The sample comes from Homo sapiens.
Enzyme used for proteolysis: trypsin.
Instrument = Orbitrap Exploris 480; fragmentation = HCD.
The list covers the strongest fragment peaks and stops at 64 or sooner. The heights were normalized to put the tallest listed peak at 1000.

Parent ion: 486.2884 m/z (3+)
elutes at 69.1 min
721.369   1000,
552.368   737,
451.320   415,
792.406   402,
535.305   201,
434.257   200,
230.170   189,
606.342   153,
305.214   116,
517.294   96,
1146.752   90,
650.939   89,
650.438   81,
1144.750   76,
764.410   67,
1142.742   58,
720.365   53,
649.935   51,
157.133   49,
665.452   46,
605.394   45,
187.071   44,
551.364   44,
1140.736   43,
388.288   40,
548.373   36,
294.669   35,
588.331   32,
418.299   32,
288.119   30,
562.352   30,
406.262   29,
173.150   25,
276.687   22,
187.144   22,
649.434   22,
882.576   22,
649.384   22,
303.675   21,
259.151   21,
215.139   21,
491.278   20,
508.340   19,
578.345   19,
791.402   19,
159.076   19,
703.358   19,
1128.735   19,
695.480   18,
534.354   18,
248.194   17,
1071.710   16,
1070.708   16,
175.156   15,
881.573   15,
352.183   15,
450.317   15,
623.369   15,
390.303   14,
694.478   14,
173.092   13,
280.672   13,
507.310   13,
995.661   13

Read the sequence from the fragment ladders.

Precursor neutral mass is 1455.843 Da (m/z 486.2884, charge state 3+).

y ions in order from the C-terminus, measured from water plus a proton (19.018):
y1 451.320: +432.302 = K(+304.21)
y2 552.368: +101.048 = T
y3 665.452: +113.084 = L/I
Subtract the last y ion from the whole peptide (MH+): 791.40 = an unassigned stretch

b-ion ladder, read starting at the N-terminus, from a single proton (1.007):
b1 434.257: +433.250 = E with the terminal +304.21
b2 535.305: +101.048 = T
b3 606.342: +71.037 = A
b4 721.369: +115.027 = D
b5 792.406: +71.037 = A
Last b ion to whole peptide (MH+, less water): 646.43 = an unassigned stretch

[+304.2071]-ETADAITK[+304.2071] matches; calculated mass 1455.843 Da. The masses do not tell L from I, so that choice is not read from the ladders.

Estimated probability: 0.99
Ions assigned:
159.076  internal AD-CO
173.092  internal TA
187.071  internal AD
187.144  internal IT-CO
215.139  internal IT
276.687  y2^2
288.119  internal TAD
305.214  whole tag
406.262  a1
434.257  b1
451.320  y1
507.310  a2
517.294  b2-H2O
534.354  y2-H2O
535.305  b2
552.368  y2
578.345  a3
588.331  b3-H2O
606.342  b3
665.452  y3
703.358  b4-H2O
721.369  b4
764.410  a5
792.406  b5